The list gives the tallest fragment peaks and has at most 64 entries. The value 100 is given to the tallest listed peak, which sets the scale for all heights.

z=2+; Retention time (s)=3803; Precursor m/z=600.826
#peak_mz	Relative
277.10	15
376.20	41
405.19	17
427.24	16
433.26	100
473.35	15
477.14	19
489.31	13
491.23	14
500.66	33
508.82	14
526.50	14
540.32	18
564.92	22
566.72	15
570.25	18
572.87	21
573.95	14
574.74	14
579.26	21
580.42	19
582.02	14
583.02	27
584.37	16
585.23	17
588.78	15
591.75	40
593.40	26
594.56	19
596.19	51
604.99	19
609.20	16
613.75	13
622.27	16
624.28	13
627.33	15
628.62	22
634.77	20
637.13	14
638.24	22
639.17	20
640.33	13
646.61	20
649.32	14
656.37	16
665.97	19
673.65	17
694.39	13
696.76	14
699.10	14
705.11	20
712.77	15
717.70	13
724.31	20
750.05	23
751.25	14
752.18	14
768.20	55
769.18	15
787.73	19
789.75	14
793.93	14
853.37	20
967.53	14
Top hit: SLFEQYGK[+229.1629] (0.99)
Modifications: a TMT 6/10/11-plex tag on K8 | Share of listed intensity explained: 33% | Residues whose order the peaks leave open: S1-L2
Ions assigned: 376.20 is y1; 433.26 is y2; 596.19 is y3; 724.31 is y4; 853.37 is y5; 427.24 is y5^2; 500.66 is y6^2; 477.14 is b4; 768.20 is b6; 579.26 is y3-NH3; 591.75 is parent-H2O^2; 769.18 is b6+i

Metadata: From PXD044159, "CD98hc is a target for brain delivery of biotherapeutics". Source organism: Homo sapiens. The digesting enzyme was trypsin. Peptides were fragmented with CID and the spectra were recorded on Orbitrap Fusion. MS2 resolution: low (0.5 m/z tolerance).